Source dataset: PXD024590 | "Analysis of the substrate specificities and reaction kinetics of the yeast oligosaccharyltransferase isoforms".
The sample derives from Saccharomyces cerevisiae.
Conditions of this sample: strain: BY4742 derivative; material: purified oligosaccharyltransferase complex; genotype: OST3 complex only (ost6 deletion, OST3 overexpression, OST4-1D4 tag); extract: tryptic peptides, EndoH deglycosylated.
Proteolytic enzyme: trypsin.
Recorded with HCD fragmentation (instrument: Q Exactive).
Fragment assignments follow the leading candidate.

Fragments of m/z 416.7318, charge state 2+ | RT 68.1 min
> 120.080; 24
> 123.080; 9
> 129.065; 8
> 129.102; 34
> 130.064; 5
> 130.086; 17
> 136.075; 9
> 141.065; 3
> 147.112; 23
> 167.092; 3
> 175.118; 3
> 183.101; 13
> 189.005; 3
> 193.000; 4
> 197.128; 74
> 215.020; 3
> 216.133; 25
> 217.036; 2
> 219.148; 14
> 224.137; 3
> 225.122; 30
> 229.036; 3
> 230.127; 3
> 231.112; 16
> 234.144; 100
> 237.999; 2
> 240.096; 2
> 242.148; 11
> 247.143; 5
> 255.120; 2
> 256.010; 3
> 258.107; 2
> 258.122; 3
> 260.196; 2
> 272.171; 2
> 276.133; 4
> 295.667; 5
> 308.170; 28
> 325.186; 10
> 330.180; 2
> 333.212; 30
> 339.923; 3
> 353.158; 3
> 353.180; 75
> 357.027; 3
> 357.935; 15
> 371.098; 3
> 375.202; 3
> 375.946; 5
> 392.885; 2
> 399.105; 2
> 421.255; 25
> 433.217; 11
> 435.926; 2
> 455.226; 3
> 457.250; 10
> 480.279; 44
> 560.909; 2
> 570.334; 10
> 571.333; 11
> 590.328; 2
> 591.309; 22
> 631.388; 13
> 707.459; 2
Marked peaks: 120.080 -> imm. F | 129.102 -> y1-H2O | 130.086 -> y1-NH3 | 147.112 -> y1 | 197.128 -> a2 | 216.133 -> y2-H2O | 219.148 -> int. FV-CO | 225.122 -> b2 | 234.144 -> y2 | 242.148 -> int. LQ | 247.143 -> int. FV | 276.133 -> int. QF | 295.667 -> y5-H2O++ | 325.186 -> a3 | 333.212 -> y3 | 353.180 -> b3 | 375.202 -> int. QFV | 480.279 -> y4 | 590.328 -> y5-H2O | 591.309 -> y5-NH3
ID: (pyro)-QLQFVSK
ID confidence: secure
Error: -0.0 ppm
Matched intensity: 68%
Bonds covered: 5 of 6
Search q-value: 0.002
Neutral mass: 831.449 Da
Order not shown by the fragments: Q1-L2